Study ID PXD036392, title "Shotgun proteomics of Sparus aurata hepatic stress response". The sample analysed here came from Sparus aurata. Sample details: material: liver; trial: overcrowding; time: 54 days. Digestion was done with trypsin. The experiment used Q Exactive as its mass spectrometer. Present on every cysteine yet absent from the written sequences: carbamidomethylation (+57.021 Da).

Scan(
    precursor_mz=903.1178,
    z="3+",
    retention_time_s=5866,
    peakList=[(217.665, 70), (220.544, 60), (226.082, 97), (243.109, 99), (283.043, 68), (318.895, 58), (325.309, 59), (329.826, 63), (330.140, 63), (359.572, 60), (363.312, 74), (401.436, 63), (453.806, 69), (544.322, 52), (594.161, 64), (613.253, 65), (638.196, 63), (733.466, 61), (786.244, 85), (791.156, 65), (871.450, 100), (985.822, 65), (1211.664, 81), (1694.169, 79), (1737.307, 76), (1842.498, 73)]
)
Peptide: NQSSWASGEDVHVVLINPQAEEVAK
Assignment confidence: 60%
Could also be: none found
Neutral mass: 2706.332 Da
Fragment assignments:
226.082: b(2)-NH3
243.109: b(2)
330.140: b(3)
871.450: y(8)
1211.664: y(11)